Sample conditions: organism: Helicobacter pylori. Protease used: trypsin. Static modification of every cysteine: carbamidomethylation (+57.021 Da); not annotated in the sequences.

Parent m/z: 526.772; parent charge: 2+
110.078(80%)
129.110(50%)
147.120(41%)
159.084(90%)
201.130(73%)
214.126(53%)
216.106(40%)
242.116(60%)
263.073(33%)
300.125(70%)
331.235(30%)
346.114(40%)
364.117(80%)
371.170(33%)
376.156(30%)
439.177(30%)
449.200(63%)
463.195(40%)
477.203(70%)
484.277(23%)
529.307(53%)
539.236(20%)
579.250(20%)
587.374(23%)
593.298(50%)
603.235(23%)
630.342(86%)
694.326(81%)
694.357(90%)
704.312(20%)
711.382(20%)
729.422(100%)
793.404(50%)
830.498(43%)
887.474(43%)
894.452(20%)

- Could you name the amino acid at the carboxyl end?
  K, that is, lysine.

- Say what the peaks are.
  y3 +IAK 331.235
y5 +M[+15.9949]D 593.298
y6 +T 694.357
y7 +V 793.404
y8 +T 894.452
b3-H2O 242.116

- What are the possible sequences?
  TGTVTM[+15.9949]DIAK - very strong

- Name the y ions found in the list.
  y3, y5, y6, y7 and y8.

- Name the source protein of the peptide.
  Large ribosomal subunit protein uL1 (rplA, P56029, Helicobacter pylori), residues 143 to 152.